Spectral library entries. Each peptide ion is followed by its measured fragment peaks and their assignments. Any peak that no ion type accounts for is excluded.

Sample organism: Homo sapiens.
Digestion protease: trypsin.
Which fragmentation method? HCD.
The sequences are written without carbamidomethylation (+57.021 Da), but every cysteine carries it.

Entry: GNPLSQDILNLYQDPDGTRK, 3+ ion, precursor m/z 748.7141
• 101.072,8 imm Q
• 129.103,8 y(1)-H2O
• 136.076,51 imm Y
• 147.113,6 y(1)
• 155.045,21 b(2)-NH3
• 172.072,36 b(2)
• 183.150,58 int(PL-CO)
• 200.140,6 int(LN-CO)
• 201.124,10 int(LS)
• 211.145,21 int(PL)
• 216.098,10 int(SQ)
• 228.135,14 int(LN)
• 229.118,6 int(DI)
• 241.130,11 a(3)
• 244.093,9 int(QD)
• 252.098,13 b(3)-NH3
• 269.125,24 b(3)
• 292.129,6 int(YQ)
• 298.177,11 int(PLS)
• 331.126,23 int(SQD)
• 337.186,46 y(6)++
• 341.219,7 int(ILN)
• 354.214,11 a(4)
• 357.177,5 int(QDI)
• 365.183,11 b(4)-NH3
• 382.209,6 b(4)
• 407.157,7 int(YQD)
• 426.236,6 int(PLSQ)
• 444.210,13 int(LSQD)
• 452.215,7 b(5)-NH3
• 461.284,36 y(4)
• 540.260,8 y(9)++
• 541.263,19 int(PLSQD)
• 576.311,6 y(5)
• 653.824,7 y(11)++
• 654.351,14 int(PLSQDI)
• 673.364,100 y(6)
• 691.693,19 y(18)+++
• 710.366,8 y(12)++
• 766.909,7 y(13)++
• 788.392,25 y(7)
• 824.421,10 y(14)++
• 879.941,6 y(15)-NH3++
• 888.451,6 y(15)++
• 899.427,8 y(8)-NH3
• 916.450,31 y(8)
• 923.456,5 y(16)-NH3++
• 931.967,37 y(16)++
• 988.509,11 y(17)++
• 1037.035,13 y(18)++
• 1079.513,34 y(9)
• 1192.596,12 y(10)
• 1306.641,17 y(11)
• 1419.721,11 y(12)
Estimated confidence: 99%